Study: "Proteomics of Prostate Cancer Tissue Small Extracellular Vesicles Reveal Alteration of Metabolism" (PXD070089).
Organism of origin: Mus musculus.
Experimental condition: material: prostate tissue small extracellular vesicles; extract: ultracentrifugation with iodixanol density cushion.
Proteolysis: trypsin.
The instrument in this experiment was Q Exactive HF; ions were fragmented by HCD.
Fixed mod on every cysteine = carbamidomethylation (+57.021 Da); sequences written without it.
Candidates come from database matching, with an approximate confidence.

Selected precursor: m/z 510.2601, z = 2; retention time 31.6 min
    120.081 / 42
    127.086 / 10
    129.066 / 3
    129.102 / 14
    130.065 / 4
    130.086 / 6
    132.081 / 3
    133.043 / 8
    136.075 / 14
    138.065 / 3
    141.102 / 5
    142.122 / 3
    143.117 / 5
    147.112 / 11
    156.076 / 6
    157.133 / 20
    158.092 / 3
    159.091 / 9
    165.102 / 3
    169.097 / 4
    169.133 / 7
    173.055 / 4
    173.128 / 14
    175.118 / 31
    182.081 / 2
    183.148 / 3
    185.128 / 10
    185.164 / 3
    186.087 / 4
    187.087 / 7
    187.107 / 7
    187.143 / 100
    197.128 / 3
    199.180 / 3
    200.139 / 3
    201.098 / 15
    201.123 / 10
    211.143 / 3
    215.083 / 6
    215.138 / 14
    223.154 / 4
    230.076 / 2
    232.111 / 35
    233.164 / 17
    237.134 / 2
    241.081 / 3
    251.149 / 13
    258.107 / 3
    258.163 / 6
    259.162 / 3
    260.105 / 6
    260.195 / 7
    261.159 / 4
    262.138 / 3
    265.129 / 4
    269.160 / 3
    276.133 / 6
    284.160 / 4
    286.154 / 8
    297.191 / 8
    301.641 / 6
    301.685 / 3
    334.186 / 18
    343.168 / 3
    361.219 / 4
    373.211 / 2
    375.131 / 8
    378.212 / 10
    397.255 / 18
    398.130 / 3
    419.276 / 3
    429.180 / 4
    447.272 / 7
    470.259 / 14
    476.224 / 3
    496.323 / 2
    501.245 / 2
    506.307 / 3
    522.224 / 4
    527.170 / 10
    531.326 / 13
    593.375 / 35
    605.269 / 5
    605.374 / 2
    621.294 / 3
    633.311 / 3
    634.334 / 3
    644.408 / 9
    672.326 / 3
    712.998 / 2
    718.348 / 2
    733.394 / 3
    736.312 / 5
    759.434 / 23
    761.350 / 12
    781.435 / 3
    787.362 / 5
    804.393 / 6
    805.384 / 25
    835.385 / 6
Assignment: ALVDVMEDK - 85%
Mods: none | Chemical formula: C43H74N10O16S | Calculated mass: 1018.5005 Da | Explained intensity: 10% | Bond coverage: 6 of 8 | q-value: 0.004 | Source protein: L-lactate dehydrogenase A chain (Ldha, P06151) | Protein positions: 49-57 | Organism: Mus musculus | Observed mass: 1018.506 Da | Cleavage: one end was not made by the enzyme | Order not shown by the fragments: A1-L2, M6-E7
Labelled peaks: y1-H2O = 129.102 | y1-NH3 = 130.086 | y1 = 147.112 | a2 = 157.133 | b2 = 185.128 | y2 = 262.138 | precursor-H2O++ = 501.245 | y4 = 522.224 | y5 = 621.294 | y6 = 736.312 | y7 = 835.385